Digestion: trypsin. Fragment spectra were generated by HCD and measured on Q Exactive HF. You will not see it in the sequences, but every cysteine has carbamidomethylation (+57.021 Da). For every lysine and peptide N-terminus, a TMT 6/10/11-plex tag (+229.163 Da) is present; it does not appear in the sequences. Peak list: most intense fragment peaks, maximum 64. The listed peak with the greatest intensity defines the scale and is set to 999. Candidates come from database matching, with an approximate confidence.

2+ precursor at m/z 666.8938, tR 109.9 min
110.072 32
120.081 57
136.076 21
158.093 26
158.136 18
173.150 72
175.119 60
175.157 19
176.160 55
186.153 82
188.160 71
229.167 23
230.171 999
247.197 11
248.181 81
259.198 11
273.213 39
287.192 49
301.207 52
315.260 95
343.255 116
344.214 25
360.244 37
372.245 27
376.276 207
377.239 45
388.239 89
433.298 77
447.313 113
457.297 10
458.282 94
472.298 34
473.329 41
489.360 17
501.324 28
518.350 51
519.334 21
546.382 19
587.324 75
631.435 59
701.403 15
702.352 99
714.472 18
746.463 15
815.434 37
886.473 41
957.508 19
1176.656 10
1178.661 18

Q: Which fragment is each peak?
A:
y1+ 376.276
y2+ 447.313
y3+ 518.350
y4+ 631.435
y5+ 746.463
b1+ 343.255
b2+ 472.298
b3+ 587.324
b4+ 702.352
b5+ 815.434
b6+ 886.473
b7+ 957.508
y3-NH3+ 501.324
a1+ 315.260
cleaved tag 230.171

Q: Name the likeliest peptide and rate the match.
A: LEDDLAAK (confidence 99%)

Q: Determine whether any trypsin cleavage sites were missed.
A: Count: 0.

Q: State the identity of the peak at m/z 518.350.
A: Peak at m/z 518.350, assigned y3+: the last 3 residues (AAK), charge 1+.

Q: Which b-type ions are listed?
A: b1, b2, b3, b4, b5, b6 and b7.

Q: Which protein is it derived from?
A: Rieske domain-containing protein (EMIHUDRAFT_434327, R1D7S7), residues 46 to 53.